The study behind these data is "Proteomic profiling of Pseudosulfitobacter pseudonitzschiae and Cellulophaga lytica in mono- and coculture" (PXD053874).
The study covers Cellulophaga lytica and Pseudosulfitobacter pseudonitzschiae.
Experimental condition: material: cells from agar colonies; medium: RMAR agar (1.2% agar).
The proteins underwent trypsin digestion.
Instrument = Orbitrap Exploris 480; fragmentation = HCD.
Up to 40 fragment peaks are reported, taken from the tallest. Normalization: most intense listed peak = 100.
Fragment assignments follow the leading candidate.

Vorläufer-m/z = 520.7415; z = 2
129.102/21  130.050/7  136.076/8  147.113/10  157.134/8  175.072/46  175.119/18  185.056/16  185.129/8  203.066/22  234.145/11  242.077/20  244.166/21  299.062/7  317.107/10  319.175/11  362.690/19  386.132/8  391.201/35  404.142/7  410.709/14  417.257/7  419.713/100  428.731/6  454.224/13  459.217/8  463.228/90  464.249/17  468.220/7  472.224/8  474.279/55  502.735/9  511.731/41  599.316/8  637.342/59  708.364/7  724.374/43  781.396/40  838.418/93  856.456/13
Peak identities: Y immonium = 136.076, a2 = 175.072, y1 = 175.119, b2-H2O = 185.056, b2 = 203.066, b3-H2O = 242.077, b4 = 317.107, y5^2 = 319.175, y6^2 = 362.690, b5-H2O = 386.132, y7^2 = 391.201, b5 = 404.142, y8-H2O^2 = 410.709, y3 = 417.257, y8^2 = 419.713, y9-H2O^2 = 454.224, y9^2 = 463.228, y4 = 474.279, parent-H2O^2 = 511.731, y5 = 637.342, y6 = 724.374, y7 = 781.396, y8 = 838.418
Potential peptides: {"DSGGSYGNKR": "99%"}
Theoretical neutral mass: 1039.4683 Da
Error: +0.2 ppm
Bonds covered: 8 of 9
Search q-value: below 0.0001
From protein: RNA helicase (Celly_0324, F0RHQ0)
Organism: Cellulophaga lytica
Precursor neutral mass: 1039.468 Da